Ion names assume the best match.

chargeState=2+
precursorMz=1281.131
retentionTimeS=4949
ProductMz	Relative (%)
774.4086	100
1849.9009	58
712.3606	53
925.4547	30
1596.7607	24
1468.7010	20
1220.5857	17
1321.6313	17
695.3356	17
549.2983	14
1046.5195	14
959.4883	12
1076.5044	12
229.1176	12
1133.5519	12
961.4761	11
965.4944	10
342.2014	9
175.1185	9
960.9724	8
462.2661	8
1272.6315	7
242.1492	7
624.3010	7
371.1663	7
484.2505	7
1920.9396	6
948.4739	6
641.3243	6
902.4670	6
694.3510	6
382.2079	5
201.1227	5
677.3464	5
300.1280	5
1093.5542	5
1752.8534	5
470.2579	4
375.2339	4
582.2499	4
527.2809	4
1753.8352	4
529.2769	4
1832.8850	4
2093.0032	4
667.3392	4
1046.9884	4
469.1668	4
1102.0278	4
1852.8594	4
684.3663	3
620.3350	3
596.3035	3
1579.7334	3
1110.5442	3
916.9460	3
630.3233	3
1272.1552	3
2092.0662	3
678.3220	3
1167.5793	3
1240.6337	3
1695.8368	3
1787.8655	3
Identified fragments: y1 175.1185; y3 375.2339; y4 462.2661; y5 549.2983; y6 620.3350; y8 774.4086; y9 902.4670; y10 959.4883; y11 1046.5195; y12 1133.5519; y13 1220.5857; y14 1321.6313; y15 1468.7010; y16 1596.7607; y17 1695.8368; y18 1752.8534; y19 1849.9009; y19^2 925.4547; y20 1920.9396; y20^2 960.9724; b2 229.1176; b3 342.2014; b4 470.2579; b5 527.2809; b6 641.3243; b7 712.3606; b10 965.4944; b11 1093.5542; b12 1240.6337; b18 1787.8655; y16-NH3 1579.7334; y19-NH3 1832.8850; y19-NH3^2 916.9460; y23-NH3^2 1102.0278; b6-NH3 624.3010; b7-H2O 694.3510; b7-NH3 695.3356; b10-NH3 948.4739; a2 201.1227; a7 684.3663; int(LQ) 242.1492; int(QGN) 300.1280; int(QGNA) 371.1663; int(PGVQ) 382.2079; int(PGVQF) 529.2769; int(PGVQFT) 630.3233; y20^2+i 961.4761
Proposed sequence: DLLQGNAPGVQFTSSSGQPGASSSLR
Certainty: 99%
Modifications: none
Calculated mass: 2560.2518 Da
Intensity explained: 88%
Cleavages seen: 22 of 25
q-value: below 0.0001
Observed mass: 2560.247 Da
Stretches of unproven order: D1-L2, P19-G20, S24-L25

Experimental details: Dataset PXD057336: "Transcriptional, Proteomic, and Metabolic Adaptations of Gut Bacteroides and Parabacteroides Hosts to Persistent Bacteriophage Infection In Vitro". Enzyme used for proteolysis: trypsin. For these measurements the instrument was Orbitrap Exploris 480 and fragmentation was done by HCD.